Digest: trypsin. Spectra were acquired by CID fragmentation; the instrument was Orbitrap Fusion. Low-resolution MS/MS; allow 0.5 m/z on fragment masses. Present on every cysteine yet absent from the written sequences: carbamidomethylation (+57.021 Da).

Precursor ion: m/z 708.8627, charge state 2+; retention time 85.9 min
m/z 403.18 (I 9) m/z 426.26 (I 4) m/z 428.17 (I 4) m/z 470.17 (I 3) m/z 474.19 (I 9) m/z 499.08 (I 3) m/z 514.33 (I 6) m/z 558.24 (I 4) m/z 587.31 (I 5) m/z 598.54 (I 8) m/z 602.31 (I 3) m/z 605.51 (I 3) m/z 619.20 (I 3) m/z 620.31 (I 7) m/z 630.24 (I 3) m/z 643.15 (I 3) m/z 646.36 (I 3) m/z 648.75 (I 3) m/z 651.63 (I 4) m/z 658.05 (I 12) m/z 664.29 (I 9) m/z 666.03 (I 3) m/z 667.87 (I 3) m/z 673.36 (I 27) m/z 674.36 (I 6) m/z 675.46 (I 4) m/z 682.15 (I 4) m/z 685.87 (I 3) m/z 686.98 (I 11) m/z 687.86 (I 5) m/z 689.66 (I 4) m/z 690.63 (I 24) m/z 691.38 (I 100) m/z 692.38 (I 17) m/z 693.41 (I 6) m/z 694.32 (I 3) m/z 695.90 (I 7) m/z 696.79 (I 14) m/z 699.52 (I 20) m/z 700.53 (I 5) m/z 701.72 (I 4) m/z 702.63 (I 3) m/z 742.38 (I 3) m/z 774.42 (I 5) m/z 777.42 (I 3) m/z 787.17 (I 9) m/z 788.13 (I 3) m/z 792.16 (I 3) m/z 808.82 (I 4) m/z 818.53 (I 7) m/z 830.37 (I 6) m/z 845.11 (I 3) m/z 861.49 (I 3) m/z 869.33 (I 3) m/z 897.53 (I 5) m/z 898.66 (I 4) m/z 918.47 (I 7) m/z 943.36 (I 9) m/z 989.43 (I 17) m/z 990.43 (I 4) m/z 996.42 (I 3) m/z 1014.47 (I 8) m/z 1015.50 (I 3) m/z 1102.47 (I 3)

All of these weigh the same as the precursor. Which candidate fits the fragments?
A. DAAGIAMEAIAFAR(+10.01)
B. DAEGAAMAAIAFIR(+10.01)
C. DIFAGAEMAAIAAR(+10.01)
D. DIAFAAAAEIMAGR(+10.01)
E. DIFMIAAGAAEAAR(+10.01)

A: DAAGIAMEAIAFAR(+10.01). For the b and y ions, the match counts are 15 for A, 4 for B, 1 for C, 2 for D and 4 for E.

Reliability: secure, 99%
Interpreted peaks: {"y3": 403.18, "b5": 428.17, "y4": 474.19, "y5": 587.31, "b7": 630.24, "b9": 830.37, "y8": 918.47, "b10": 943.36, "y9": 989.43, "y9 isotope": 990.43, "b11-H2O": 996.42, "b11": 1014.47, "b11 isotope": 1015.50, "y10": 1102.47}